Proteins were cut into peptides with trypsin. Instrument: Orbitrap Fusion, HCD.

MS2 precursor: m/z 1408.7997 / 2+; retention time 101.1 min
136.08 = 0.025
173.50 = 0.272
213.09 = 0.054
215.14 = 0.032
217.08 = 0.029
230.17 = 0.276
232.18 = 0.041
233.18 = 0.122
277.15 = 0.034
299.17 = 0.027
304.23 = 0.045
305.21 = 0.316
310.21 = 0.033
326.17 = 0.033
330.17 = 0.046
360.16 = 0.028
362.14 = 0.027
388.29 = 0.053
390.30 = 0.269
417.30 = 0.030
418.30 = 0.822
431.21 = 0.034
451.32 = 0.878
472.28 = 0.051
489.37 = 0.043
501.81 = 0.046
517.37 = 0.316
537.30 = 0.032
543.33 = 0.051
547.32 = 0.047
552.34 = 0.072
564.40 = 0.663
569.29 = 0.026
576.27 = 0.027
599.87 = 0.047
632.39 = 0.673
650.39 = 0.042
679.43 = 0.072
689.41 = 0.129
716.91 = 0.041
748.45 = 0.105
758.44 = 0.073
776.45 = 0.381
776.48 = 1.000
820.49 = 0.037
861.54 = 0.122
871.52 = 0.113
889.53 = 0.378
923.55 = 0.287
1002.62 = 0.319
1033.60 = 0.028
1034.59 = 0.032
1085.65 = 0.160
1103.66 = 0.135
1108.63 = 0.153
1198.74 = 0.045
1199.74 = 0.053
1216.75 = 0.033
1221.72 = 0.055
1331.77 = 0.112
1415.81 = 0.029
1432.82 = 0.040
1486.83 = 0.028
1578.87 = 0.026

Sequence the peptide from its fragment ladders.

Since the precursor at m/z 1408.7997 has charge 2+, its neutral mass is 2815.585 Da.

y ions read from the C-terminal end; the starting point is water plus a proton (19.018):
y1 451.32: +432.30 = K(+304.21)
y2 564.40: +113.08 = L/I
y3 679.43: +115.03 = D
y4 776.48: +97.05 = P
y5 923.55: +147.07 = F
y7 1108.63: +185.08 = a mass that would fit A + N, or G + Q
y8 1221.72: +113.09 = L/I
From the final y ion to the whole peptide (MH+): 1594.87 = residues left unassigned

b series, read from the N-terminus, beginning at a proton (1.007):
b1 418.30: +417.29 = L/I with the terminal +304.21
b2 517.37: +99.07 = V
b3 632.39: +115.02 = D
b4 689.41: +57.02 = G
b5 776.45: +87.04 = S
b6 889.53: +113.08 = L/I
b7 1002.62: +113.09 = L/I
b8 1103.66: +101.04 = T
b9 1216.75: +113.09 = L/I
b10 1331.77: +115.02 = D
b11 1432.82: +101.05 = T

The complement of y 1221.72 lies 163.06 from b 1432.82: Y

That gives [TMTpro]-LVDGSLLTLDTYL[185.08]FPDLK[TMTpro]; these steps do not settle the rest. Leu and Ile weigh the same, so both are written L.

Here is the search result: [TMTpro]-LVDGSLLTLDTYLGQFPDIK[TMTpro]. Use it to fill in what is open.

185.08 Da is GQ, whose residues add up to 185.080.
The peptide's calculated mass is 2815.587 Da.

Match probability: 0.99
Fragment annotation:
mz,ion
136.08,immonium Y
213.09,int(PD)
215.14,int(LT)
217.08,int(DT)
277.15,int(YL)
299.17,int(LGQ)
305.21,tag ion
326.17,int(PDI)
330.17,int(TLD)
360.16,int(FPD)
390.30,a1
418.30,b1
431.21,int(TLDT)
451.32,y1
489.37,a2
517.37,b2
564.40,y2
632.39,b3
679.43,y3
689.41,b4
748.45,a5
758.44,b5-H2O
776.45,b5
776.48,y4
861.54,a6
871.52,b6-H2O
889.53,b6
923.55,y5
1002.62,b7
1033.60,y6-H2O
1034.59,y6-NH3
1085.65,b8-H2O
1103.66,b8
1108.63,y7
1198.74,b9-H2O
1199.74,b9-H2O isotope
1216.75,b9
1221.72,y8
1331.77,b10
1432.82,b11